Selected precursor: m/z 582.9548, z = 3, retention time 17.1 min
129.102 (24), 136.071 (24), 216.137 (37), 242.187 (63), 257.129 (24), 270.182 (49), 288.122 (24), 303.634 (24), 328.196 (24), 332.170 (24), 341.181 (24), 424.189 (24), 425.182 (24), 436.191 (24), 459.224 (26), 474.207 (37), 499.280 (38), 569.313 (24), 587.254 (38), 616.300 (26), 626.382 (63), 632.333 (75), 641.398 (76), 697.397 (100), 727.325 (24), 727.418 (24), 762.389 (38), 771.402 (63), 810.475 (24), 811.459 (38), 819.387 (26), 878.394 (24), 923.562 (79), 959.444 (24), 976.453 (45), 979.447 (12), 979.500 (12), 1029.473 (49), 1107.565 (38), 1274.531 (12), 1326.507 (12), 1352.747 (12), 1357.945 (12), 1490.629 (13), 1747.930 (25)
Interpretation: SKDQQLANTEDQLEK
Conf.: 90%
Other candidates: none close
PTMs: none
Elemental formula: C71H119N21O30
Cleavages seen: 4 of 14
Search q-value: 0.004
Neutral mass: 1745.843 Da
Fragment ions: 129.102 is y1-H2O, 216.137 is b2, 459.224 is b4, 499.280 is y4-H2O, 632.333 is y5, 771.402 is b7, 959.444 is y8-NH3, 976.453 is y8, 1029.473 is y9-H2O

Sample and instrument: The specimen is from Cyprinus carpio. Recorded for this sample: material: skin mucus; treatment: Ichthyophthirius multifiliis exposure by cohabitation; time: 1 day post-exposure; group: exposed 1 day. Protease used: trypsin. Spectrometer: TripleTOF 5600.